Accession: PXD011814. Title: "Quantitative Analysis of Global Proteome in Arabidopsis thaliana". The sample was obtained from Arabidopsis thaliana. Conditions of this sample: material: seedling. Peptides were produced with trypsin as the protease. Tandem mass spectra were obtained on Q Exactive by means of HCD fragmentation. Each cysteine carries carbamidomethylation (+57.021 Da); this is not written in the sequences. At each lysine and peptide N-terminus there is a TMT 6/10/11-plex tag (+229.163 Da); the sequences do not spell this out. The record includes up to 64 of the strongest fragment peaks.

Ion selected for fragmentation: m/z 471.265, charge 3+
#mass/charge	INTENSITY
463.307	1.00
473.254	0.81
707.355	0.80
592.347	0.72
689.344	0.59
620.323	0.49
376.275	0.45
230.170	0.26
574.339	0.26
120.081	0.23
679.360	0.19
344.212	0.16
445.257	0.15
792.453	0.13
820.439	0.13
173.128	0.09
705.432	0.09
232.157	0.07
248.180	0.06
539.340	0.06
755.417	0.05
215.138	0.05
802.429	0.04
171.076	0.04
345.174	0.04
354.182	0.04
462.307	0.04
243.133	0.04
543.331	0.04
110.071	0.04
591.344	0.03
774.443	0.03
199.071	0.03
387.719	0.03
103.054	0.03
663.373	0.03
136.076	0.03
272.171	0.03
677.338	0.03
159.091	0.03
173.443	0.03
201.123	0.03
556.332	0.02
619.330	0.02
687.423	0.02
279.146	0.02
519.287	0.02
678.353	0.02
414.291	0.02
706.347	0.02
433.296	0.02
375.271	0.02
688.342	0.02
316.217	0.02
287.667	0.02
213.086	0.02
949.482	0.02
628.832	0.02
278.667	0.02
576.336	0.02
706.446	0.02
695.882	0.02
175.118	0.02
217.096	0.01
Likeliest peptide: NEFSLESK, probability 70%; else NEFSIESK, probability 30%
These differ only by I and L, which have the same mass.
Neutral mass: 1410.773 Da
Peak labels under the best match:
y2: 463.31
b2: 473.25
b4: 707.36
y3: 592.35
b4-H2O: 689.34
b3: 620.32
y1: 376.28
intact tag: 230.17
y3-H2O: 574.34
F immonium: 120.08
a4: 679.36
b1: 344.21
a2: 445.26
b5: 820.44
SL-CO internal: 173.13
y4: 705.43
y2(2+): 232.16
LE-CO internal: 215.14
b5-H2O: 802.43
LE internal: 243.13
SL internal: 201.12
y4-H2O: 687.42
a1: 316.22
b6: 949.48